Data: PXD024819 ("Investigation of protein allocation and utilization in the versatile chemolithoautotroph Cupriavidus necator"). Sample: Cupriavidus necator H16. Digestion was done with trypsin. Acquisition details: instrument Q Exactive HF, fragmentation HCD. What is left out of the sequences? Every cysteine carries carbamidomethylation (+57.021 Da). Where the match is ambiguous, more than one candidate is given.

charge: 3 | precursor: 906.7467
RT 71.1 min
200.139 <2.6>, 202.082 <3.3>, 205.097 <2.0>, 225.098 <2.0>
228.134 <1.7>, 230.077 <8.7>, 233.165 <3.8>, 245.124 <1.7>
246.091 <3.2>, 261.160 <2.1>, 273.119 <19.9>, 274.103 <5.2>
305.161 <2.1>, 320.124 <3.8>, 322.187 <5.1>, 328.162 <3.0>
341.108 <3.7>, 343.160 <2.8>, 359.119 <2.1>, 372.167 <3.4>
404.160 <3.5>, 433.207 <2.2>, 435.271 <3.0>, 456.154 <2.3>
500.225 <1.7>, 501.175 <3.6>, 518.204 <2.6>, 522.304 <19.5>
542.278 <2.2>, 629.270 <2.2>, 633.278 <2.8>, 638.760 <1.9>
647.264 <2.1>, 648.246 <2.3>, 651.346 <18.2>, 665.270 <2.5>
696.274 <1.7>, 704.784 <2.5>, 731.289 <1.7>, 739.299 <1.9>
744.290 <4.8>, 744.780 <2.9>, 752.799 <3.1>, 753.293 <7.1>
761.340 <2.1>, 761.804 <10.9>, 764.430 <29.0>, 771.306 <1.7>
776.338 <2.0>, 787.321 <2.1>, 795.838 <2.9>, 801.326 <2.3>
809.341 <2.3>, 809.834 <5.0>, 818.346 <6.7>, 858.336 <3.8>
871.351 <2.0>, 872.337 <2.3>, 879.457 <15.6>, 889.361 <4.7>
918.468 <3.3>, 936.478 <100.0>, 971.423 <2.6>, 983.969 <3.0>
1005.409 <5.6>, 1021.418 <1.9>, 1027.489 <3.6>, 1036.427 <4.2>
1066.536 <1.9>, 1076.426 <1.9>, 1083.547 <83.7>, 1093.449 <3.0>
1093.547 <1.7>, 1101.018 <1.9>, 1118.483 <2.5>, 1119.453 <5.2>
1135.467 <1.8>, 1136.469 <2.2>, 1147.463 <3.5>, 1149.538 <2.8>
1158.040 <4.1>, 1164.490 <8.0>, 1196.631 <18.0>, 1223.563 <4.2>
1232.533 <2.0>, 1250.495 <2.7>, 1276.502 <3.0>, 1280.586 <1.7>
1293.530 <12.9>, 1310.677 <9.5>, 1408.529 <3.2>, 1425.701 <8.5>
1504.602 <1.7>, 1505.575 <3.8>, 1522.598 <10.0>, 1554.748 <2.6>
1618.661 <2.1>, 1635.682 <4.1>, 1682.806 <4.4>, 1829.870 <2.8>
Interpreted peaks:
- y2+ +FR, 322.187
- y3+ +L, 435.271
- y4+ +S, 522.304
- y5+ +E, 651.346
- y6+ +L, 764.430
- y7+ +D, 879.457
- y8+ +G, 936.478
- y9+ +F, 1083.547
- y9++, 542.278
- y10+ +L, 1196.631
- y11+ +N, 1310.677
- y12+ +N(deam), 1425.701
- y13+ +E, 1554.748
- y15+ +GA, 1682.806
- y16+ +F, 1829.870
- y17++ +H, 983.969
- y18++ +S, 1027.489
- y19++ +F, 1101.018
- y20++ +N, 1158.040
- y21++ +M, 1223.563
- y22++ +N, 1280.586
- b3+ +TGN, 273.119
- b4+ +M, 404.160
- b5+ +N, 518.204
- b6+ +F, 665.270
- b8+ +SH, 889.361
- b9+ +F, 1036.427
- b10+ +G, 1093.449
- b11+ +A, 1164.490
- b12+ +E, 1293.530
- b12++, 647.264
- b13++ +N(deam), 704.784
- b14+ +N, 1522.598
- b14++, 761.804
- b15+ +L, 1635.682
- b15++, 818.346
- y2-NH3+, 305.161
- y8-H2O+, 918.468
- b5-NH3+, 501.175
- b6-NH3+, 648.246
- b8-H2O+, 871.351
- b8-NH3+, 872.337
- b10-NH3+, 1076.426
- b11-NH3+, 1147.463
- b12-NH3+, 1276.502
- b12-NH3++, 638.760
- b13-NH3++, 696.274
- b14-H2O+, 1504.602
- b14-NH3+, 1505.575
- b14-H2O++, 752.799
- b14-NH3++, 753.293
- b15-NH3+, 1618.661
- b15-H2O++, 809.341
- b15-NH3++, 809.834
- a3+, 245.124
- internal NL-CO, 200.139
- internal N(deam)N-CO, 202.082
- internal FG, 205.097
- internal SH, 225.098
- internal NL, 228.134
- internal N(deam)N, 230.077
- internal LF-CO, 233.165
- internal NM, 246.091
- internal LF, 261.160
- internal FGD, 320.124
- internal EN(deam)N-H2O, 341.108
- internal N(deam)NL, 343.160
- internal EN(deam)N, 359.119
- internal FSH, 372.167
- internal LFGD, 433.207
Possible peptides:
1. TGNMNFSHFGAEN(deam)NLFGDLESLFR - 98%
Formula: C120H172N32O39S; Monoisotopic mass: 2717.2180 Da; Precursor error: +0.1 ppm; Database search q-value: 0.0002; Taxon: Cupriavidus necator; Precursor neutral mass: 2717.218 Da